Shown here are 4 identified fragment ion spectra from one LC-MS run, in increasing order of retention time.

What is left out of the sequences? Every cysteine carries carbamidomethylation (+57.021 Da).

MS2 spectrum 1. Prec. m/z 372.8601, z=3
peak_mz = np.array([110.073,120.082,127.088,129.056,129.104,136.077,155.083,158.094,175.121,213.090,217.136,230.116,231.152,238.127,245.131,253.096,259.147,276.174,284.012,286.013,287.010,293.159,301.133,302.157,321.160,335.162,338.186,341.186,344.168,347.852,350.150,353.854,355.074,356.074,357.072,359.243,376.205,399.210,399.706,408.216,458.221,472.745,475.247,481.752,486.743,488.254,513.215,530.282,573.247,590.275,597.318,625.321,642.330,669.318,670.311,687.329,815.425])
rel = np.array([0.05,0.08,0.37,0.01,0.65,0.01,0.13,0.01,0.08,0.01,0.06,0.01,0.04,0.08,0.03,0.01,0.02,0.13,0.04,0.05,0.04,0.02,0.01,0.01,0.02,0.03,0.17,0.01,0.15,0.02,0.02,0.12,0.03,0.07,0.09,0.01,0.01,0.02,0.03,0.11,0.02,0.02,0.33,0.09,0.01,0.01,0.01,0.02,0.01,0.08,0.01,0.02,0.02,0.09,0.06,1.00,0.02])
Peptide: GPFKPDHYR
ID confidence: 0.99
Intensity explained: 74% | Measured neutral mass: 1115.558 Da
Marked peaks: y(1) (175.12) | y(2) (338.19) | y(3) (475.25) | y(3)++ (238.13) | y(4) (590.28) | y(5) (687.33) | y(5)++ (344.17) | y(6) (815.43) | y(6)++ (408.22) | y(7)++ (481.75) | y(8)++ (530.28) | y(8)+++ (353.85) | b(2) (155.08) | b(3) (302.16) | b(6) (642.33) | y(1)-NH3 (158.09) | y(2)-NH3 (321.16) | y(3)-NH3 (458.22) | y(4)-NH3 (573.25) | y(5)-H2O (669.32) | y(5)-H2O++ (335.16) | y(6)-H2O++ (399.21) | y(6)-NH3++ (399.71) | y(7)-H2O++ (472.75) | a(2) (127.09) | int(PD) (213.09) | int(PF-CO) (217.14) | int(PF) (245.13) | int(DH) (253.10) | int(FK) (276.17) | int(HY) (301.13) | int(KPD) (341.19) | int(PDH) (350.15) | int(FKPD) (488.25) | int(PDHY) (513.22) | imm. H (110.07) | imm. F (120.08) | imm. Y (136.08)

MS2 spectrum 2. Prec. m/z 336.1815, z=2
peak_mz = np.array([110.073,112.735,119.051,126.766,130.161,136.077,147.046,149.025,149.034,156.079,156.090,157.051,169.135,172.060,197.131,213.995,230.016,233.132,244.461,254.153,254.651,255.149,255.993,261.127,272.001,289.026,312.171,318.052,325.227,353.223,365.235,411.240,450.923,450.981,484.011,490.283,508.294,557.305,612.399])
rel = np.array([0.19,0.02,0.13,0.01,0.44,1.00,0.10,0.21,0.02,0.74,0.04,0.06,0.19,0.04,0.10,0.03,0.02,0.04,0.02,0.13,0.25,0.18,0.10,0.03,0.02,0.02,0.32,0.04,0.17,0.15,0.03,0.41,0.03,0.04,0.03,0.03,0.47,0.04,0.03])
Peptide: YPVGVH
ID confidence: 0.98
Intensity explained: 71% | Measured neutral mass: 670.348 Da
Marked peaks: y(1) (156.08) | y(2) (255.15) | y(3) (312.17) | y(4) (411.24) | y(5) (508.29) | y(5)++ (254.65) | b(2) (261.13) | a(2) (233.13) | int(PV-CO) (169.14) | int(PV) (197.13) | int(PVG) (254.15) | int(PVGV) (353.22) | imm. H (110.07) | imm. Y (136.08)

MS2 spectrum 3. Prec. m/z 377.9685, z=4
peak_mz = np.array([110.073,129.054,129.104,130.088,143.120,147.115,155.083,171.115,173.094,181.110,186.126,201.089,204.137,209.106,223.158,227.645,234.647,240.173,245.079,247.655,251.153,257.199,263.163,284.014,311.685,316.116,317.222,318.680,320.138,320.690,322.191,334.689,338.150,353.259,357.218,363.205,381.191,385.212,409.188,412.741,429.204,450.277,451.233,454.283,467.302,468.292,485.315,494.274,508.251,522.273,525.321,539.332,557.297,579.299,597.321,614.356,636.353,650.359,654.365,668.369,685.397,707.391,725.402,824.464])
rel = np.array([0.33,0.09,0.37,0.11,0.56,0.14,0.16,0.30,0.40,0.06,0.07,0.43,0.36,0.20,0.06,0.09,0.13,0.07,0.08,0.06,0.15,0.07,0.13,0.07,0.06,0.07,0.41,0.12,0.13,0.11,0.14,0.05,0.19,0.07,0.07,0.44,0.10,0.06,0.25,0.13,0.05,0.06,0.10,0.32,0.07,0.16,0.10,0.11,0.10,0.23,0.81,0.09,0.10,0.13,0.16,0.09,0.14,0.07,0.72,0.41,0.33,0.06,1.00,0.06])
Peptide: KKLDEAVAEAHLGK
ID confidence: 0.99
Intensity explained: 86% | Measured neutral mass: 1507.845 Da
Marked peaks: y(1) (147.12) | y(2) (204.14) | y(3) (317.22) | y(4) (454.28) | y(4)++ (227.65) | y(5) (525.32) | y(5)++ (263.16) | y(6) (654.37) | y(7) (725.40) | y(7)++ (363.21) | y(8) (824.46) | y(8)++ (412.74) | b(2) (257.20) | b(2)++ (129.10) | b(4) (485.32) | b(5) (614.36) | b(6) (685.40) | y(1)-NH3 (130.09) | y(2)-H2O (186.13) | y(6)-H2O (636.35) | y(6)-H2O++ (318.68) | y(7)-H2O (707.39) | b(2)-NH3 (240.17) | b(3)-NH3 (353.26) | b(4)-H2O (467.30) | b(4)-NH3 (468.29) | b(4)-NH3++ (234.65) | b(6)-NH3 (668.37) | b(6)-NH3++ (334.69) | int(AV-CO) (143.12) | int(AV) (171.12) | int(EA-CO) (173.09) | int(AH-CO) (181.11) | int(EA) (201.09) | int(AH) (209.11) | int(HL-CO) (223.16) | int(DE) (245.08) | int(HL) (251.15) | int(DEA) (316.12) | int(EAH-H2O) (320.14) | int(AHL) (322.19) | int(EAH) (338.15) | int(KLD) (357.22) | int(AEAH) (409.19) | int(LDEA) (429.20) | int(EAHL) (451.23) | imm. H (110.07)

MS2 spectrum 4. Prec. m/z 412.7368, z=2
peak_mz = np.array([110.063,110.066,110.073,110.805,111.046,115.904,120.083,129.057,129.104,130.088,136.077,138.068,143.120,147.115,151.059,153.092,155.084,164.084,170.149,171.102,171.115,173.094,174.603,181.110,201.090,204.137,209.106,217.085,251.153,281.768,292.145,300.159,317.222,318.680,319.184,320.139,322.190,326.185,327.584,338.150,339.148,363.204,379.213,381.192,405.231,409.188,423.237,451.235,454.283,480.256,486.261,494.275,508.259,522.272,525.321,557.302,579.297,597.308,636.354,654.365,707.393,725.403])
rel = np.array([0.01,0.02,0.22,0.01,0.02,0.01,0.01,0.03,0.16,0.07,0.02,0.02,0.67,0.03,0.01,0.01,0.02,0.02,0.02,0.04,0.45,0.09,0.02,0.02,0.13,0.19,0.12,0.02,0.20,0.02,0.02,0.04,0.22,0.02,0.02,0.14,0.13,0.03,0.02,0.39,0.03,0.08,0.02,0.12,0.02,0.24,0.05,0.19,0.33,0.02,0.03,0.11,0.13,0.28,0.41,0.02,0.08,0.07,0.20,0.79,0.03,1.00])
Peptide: VAEAHLGK
ID confidence: 0.99
Intensity explained: 84% | Measured neutral mass: 823.459 Da
Marked peaks: y(1) (147.12) | y(2) (204.14) | y(3) (317.22) | y(4) (454.28) | y(5) (525.32) | y(6) (654.37) | y(7) (725.40) | y(7)++ (363.20) | b(2) (171.12) | b(3) (300.16) | b(5) (508.26) | y(1)-H2O (129.10) | y(1)-NH3 (130.09) | y(6)-H2O (636.35) | y(6)-H2O++ (318.68) | y(7)-H2O (707.39) | a(2) (143.12) | int(AE-CO) (173.09) | int(AH-CO) (181.11) | int(AE) (201.09) | int(AH) (209.11) | int(HL) (251.15) | int(EAH-H2O) (320.14) | int(AHL) (322.19) | int(EAH) (338.15) | int(AHLG) (379.21) | int(AEAH) (409.19) | int(EAHL) (451.24) | imm. H (110.07)

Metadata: The sample was sourced from Homo sapiens. Ions fragmented via HCD.